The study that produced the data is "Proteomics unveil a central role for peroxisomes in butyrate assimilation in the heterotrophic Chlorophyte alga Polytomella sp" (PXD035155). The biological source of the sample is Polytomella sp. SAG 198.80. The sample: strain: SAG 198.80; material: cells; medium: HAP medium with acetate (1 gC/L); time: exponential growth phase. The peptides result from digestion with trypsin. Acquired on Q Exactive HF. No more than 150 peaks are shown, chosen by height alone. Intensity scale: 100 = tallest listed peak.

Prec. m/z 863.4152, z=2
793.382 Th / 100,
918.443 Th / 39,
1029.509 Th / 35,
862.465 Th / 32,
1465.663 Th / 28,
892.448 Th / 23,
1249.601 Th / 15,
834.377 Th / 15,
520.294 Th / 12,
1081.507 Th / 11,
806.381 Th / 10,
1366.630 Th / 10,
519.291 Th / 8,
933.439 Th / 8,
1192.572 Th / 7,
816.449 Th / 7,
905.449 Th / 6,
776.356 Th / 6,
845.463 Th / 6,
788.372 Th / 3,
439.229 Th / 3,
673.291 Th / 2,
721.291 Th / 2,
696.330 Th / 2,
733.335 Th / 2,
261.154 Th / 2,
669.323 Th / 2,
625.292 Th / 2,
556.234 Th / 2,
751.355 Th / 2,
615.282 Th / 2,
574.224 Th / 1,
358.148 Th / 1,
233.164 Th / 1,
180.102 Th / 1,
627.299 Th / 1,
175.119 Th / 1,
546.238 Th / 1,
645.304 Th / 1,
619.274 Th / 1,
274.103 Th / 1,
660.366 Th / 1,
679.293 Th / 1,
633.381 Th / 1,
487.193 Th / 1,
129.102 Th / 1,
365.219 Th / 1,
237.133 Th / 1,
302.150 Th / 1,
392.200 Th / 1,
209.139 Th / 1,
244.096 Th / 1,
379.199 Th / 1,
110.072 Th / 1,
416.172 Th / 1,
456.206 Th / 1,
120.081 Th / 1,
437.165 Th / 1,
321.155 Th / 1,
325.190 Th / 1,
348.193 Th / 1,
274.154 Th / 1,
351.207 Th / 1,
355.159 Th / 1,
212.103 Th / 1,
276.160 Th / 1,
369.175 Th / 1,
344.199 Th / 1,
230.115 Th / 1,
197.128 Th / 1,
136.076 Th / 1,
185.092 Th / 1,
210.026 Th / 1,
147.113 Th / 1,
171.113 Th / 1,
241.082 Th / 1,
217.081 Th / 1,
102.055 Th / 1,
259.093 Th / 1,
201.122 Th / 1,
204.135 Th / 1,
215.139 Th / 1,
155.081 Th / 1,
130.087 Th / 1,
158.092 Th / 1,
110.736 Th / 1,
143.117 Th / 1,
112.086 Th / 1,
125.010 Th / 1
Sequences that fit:
* LFSEGYHVPAGETYR, confident, 99%
Formula: C79H112N20O24
Monoisotopic mass: 1724.8158 Da
Precursor mass error: +0.0 ppm
Bond coverage: 11 of 14
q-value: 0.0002
Protein: NADH dehydrogenase subunit 7 (PPAR00522_LOCUS17331, A0A7S0VKR5)
Residues: 381-395
Residues whose order the peaks leave open: L1-F2, G11-E12, T13-Y14
Fragment matches:
793.38 y7
1029.51 y9
1465.66 y13
892.45 y8
1249.60 y11
834.38 b7
806.38 a7
933.44 b8
1192.57 y10
905.45 a8
776.36 b14^2
439.23 y3
696.33 y6
733.34 y13^2
625.29 y5
358.15 GYH internal
233.16 a2
175.12 y1
619.27 PAGETY internal
274.10 SEG internal
487.19 EGYH internal
237.13 HV internal
209.14 HV-28 internal
110.07 imm H
456.21 PAGET internal
120.08 imm F
437.17 SEGY internal
321.16 y2-17
348.19 b3
355.16 PAGE internal
197.13 VP internal
136.08 imm Y
217.08 SE internal
102.06 imm E
158.09 y1-17
112.09 imm R-17